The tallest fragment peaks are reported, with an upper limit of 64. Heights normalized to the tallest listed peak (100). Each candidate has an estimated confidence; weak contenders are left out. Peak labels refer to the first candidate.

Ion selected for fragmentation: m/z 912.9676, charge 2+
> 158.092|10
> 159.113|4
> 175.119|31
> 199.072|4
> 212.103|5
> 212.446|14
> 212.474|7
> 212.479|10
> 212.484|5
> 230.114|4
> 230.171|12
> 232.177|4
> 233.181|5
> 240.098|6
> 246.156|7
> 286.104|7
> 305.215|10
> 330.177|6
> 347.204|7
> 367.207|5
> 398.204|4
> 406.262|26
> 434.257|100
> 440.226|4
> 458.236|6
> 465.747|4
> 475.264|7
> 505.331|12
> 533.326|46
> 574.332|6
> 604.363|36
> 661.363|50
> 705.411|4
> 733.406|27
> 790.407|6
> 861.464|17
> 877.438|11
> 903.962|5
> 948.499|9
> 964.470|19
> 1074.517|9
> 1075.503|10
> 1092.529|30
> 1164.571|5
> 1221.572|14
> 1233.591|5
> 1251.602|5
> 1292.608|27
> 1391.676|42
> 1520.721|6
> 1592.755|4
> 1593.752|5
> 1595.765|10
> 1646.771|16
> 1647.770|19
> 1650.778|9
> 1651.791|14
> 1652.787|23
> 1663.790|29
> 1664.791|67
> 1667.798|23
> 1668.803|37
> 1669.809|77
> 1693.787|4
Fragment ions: y1 = 175.119 | y2 = 246.156 | y3 = 347.204 | y4 = 475.264 | y5 = 574.332 | y6 = 661.363 | y7 = 790.407 | y8 = 877.438 | y9 = 964.470 | y10 = 1092.529 | y11 = 1221.572 | y12 = 1292.608 | y13 = 1391.676 | b1 = 434.257 | b2 = 533.326 | b3 = 604.363 | b4 = 733.406 | b5 = 861.464 | b6 = 948.499 | b8 = 1164.571 | b9 = 1251.602 | y1-NH3 = 158.092 | y3-NH3 = 330.177 | y4-NH3 = 458.236 | y10-H2O = 1074.517 | y10-NH3 = 1075.503 | b9-H2O = 1233.591 | a1 = 406.262 | a2 = 505.331 | a4 = 705.411 | precursor-H2O²⁺ = 903.962 | internal QT-H2O = 212.103 | internal QT = 230.114 | cleaved tag = 305.215
Candidate: [TMTpro]-EVAEQSSESVQTAR
P(correct): 0.99
Molecular formula: C68[13C]7H126N20[15N]2O30 | Mass error: +1.1 ppm | Bond coverage: 13 of 13 | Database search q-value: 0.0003 | From protein: Epsin 2 (Epn2, F1LQ45) | Location: 289-302 | Species: Rattus norvegicus

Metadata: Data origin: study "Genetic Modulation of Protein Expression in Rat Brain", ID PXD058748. This sample is of Rattus norvegicus origin. Sample conditions: material: whole brain. Protease: trypsin. For these measurements the instrument was Orbitrap Fusion and fragmentation was done by HCD.